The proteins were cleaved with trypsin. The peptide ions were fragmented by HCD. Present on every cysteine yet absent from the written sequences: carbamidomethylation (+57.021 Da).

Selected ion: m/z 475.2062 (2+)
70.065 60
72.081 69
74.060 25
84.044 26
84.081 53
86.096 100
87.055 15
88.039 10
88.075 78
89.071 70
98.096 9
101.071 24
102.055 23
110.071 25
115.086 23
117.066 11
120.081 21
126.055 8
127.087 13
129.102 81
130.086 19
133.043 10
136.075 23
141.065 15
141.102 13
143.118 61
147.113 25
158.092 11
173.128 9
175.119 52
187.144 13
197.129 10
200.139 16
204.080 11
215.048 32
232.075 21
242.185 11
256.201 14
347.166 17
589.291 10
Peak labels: y1 +R = 175.119, y3 +GD = 347.166, y5 +LE = 589.291, b2 +AC = 232.075, y1-NH3 = 158.092, a2 = 204.080, imm. E-H2O = 84.044, imm. L/I = 86.096, imm. D = 88.039, imm. E = 102.055, imm. C(cam) = 133.043
Proposed peptide: ACELEGDR [weak, 55%]
Measured neutral mass: 948.398 Da